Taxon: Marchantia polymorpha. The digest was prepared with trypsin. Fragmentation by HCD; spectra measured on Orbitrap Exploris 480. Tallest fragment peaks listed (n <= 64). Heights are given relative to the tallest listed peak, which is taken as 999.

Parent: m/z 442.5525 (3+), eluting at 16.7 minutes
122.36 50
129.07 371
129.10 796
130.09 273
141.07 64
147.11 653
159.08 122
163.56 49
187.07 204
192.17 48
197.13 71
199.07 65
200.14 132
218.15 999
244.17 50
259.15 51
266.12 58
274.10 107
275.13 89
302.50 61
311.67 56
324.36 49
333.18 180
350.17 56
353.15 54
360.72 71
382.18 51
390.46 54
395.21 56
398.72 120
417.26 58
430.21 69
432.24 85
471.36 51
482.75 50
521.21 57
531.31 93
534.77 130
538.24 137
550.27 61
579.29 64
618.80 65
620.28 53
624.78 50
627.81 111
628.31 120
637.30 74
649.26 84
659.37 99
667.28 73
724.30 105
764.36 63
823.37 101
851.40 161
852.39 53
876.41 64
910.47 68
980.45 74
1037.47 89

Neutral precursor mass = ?
1324.636 Da, the result of (m/z minus 1.00728) times 3.

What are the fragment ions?
129.07 is b2 | 129.10 is y1-H2O | 130.09 is y1-NH3 | 141.07 is int SA-H2O | 147.11 is y1 | 159.08 is int SA | 187.07 is int GE | 200.14 is y2-H2O | 218.15 is y2 | 266.12 is int HQ | 274.10 is int GES | 333.18 is y3 | 398.72 is y7++ | 432.24 is y4 | 482.75 is y9-NH3++ | 531.31 is y5 | 534.77 is y10++ | 618.80 is y12-H2O++ | 627.81 is y12++ | 628.31 is y12++ M+1 | 649.26 is b7-H2O | 659.37 is y6 | 667.28 is b7 | 910.47 is y8

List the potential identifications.
AGESANHQVVDAK
Estimated probability: 99%

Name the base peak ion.
The identity of the m/z 218.15 peak is y2: the last 2 residues (AK), charge 1+.

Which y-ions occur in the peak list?
y1, y2, y3, y4, y5, y6, y7, y8, y10 and y12.